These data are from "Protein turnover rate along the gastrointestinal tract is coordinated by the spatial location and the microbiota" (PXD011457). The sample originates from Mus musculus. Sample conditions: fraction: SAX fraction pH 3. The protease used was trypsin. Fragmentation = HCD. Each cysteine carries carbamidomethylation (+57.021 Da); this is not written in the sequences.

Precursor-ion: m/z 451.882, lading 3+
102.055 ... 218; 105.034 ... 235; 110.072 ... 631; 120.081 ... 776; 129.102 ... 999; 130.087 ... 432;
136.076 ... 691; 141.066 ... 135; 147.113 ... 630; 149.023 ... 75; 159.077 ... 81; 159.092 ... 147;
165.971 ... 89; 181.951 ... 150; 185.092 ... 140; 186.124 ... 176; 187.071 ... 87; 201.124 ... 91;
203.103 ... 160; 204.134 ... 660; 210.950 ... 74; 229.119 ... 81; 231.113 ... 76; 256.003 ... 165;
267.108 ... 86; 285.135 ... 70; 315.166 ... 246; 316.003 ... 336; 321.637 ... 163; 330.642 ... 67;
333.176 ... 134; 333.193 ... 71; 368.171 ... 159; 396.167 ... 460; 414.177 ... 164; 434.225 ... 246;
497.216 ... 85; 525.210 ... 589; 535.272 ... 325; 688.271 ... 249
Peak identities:
ion	m/z
y1	147.113
y2	204.134
y3	333.176
y4	434.225
y5	535.272
b3	414.177
y1-18	129.102
y1-17	130.087
y2-18	186.124
y3-18	315.166
b3-18	396.167
b4-18	525.210
b5-18	688.271
a1	102.055
internal EG-28	159.077
internal TT-18	185.092
internal EG	187.071
internal TT	203.103
internal HE	267.108
internal FH	285.135
imm H	110.072
imm F	120.081
imm Y	136.076
Top candidate: EFHEYLTTEGK
Reliability: near certain
Formula: C61H88N14O21
Share of listed intensity explained: 79%
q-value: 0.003
Protein match: tRNA dimethylallyltransferase (Trit1, Q80UN9)
Residues: 287-297
Precursor neutral mass: 1352.624 Da
Residues the ladder does not order: E1-H3, E4-L6